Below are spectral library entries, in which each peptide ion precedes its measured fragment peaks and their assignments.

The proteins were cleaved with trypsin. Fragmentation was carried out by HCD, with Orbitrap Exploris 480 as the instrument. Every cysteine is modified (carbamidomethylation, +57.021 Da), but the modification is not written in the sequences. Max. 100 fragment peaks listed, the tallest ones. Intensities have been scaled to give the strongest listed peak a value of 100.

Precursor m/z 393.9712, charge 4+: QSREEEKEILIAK
101.071 8 = a1+ | 101.108 4 = immonium K | 102.055 15 = immonium E | 110.071 19 | 116.017 4
120.081 7 | 129.103 100 = y1-H2O+ | 130.087 37 = y1-NH3+ | 136.076 23 | 147.113 70 = y1+
157.134 8 = int(IA-CO) | 166.122 4 = y3++ | 175.119 4 | 185.129 5 = int(IA) | 195.089 3
195.113 6 | 197.129 3 | 199.181 9 = int(IL-CO) | 200.140 11 = y2-H2O+ | 201.124 4 = y2-NH3+
215.139 5 = int(EI-CO) | 218.150 70 = y2+ | 227.176 8 = int(IL) | 235.659 6 | 239.114 7
240.134 8 | 243.135 4 = int(EI) | 244.166 4 | 251.086 3 | 279.080 21
324.158 3 | 327.488 4 | 329.196 7 | 331.234 45 = y3+ | 333.488 3
340.698 3 | 341.195 3 | 355.176 5 = b3-NH3+ | 356.173 3 | 361.854 18
371.233 3 | 371.517 4 | 373.257 3 | 382.540 4 | 385.216 3
388.211 8 | 388.545 9 | 389.468 18 = precursor-H2O++++ | 389.719 28 = precursor-NH3++++ | 391.220 4
399.548 20 | 416.224 4 | 416.556 5 | 421.894 5 | 422.227 15
432.719 7 | 435.208 9 = b7-H2O++ | 435.705 9 = b7-NH3++ | 437.238 4 | 444.319 19 = y4+
470.309 3 | 482.283 8 | 482.608 8 | 483.237 5 | 484.220 5 = b4-NH3+
486.226 6 | 490.723 9 | 491.219 29 | 492.234 7 | 499.733 11 = b8-H2O++
500.223 46 = b8-NH3++ | 508.736 13 = b8++ | 513.280 7 | 519.283 19 | 527.302 5
533.758 9 | 542.274 4 | 542.769 27 | 543.261 14 | 547.759 8
551.286 3 | 556.274 8 = b9-H2O++ | 556.766 49 = b9-NH3++ | 557.402 8 = y5+ | 565.281 7 = b9++
585.270 3 | 590.307 4 | 590.802 5 | 599.312 19 | 612.817 3 = b10-H2O++
613.276 12 | 613.810 6 | 640.375 6 | 686.449 9 = y6+ | 714.310 5
724.295 4 | 742.301 34 = b6-NH3+ | 759.328 17 = b6+ | 870.398 11 = b7-NH3+ | 999.445 7 = b8-NH3+
Chance of being right: 99%

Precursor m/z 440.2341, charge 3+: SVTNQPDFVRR
101.071 6 = immonium Q | 102.055 3 | 110.072 1 | 112.087 2 = immonium R-NH3 | 114.092 5
120.081 4 = immonium F | 129.066 3 | 129.102 10 | 130.086 1 | 132.077 1
133.061 1 | 136.076 3 | 147.077 3 | 147.114 2 | 159.113 76 = a2+
171.076 1 | 173.129 2 = int(VT-CO) | 175.072 2 | 175.119 7 = y1+ | 187.108 16 = b2+
188.109 1 = b2+ isotope | 199.072 1 | 201.124 1 = int(VT) | 216.098 4 = int(TN) | 226.082 1
233.126 2 | 243.109 2 = int(NQ) | 244.129 1 | 288.155 1 = b3+ | 289.183 9 = y4++
344.156 3 = int(TNQ) | 386.711 1 = y6-NH3++ | 387.734 1 | 395.222 15 = y6++ | 405.553 1
411.892 1 | 422.883 1 | 428.557 1 | 428.892 2 | 429.487 1
434.229 4 = precursor-H2O+++ | 450.246 3 = y7-H2O++ | 450.740 6 = y7-NH3++ | 451.781 2 | 459.251 7 = y7++
482.020 7 | 482.272 3 | 499.250 1 | 507.760 3 = y8-NH3++ | 509.301 2
516.273 14 = y8++ | 521.757 2 | 522.266 1 | 544.783 5 | 557.790 2 = y9-H2O++
558.285 6 = y9-NH3++ | 560.332 1 = y4-NH3+ | 564.811 4 | 566.797 100 = y9++ | 571.789 3
573.818 4 | 577.359 5 = y4+ | 604.332 1 | 616.326 2 = y10++ | 617.331 4
633.339 1 | 637.341 1 | 651.334 1 | 772.412 7 = y6-NH3+ | 774.464 5
789.438 5 = y6+ | 900.470 1 = y7-NH3+ | 958.478 2 | 976.486 1
Chance of being right: 99%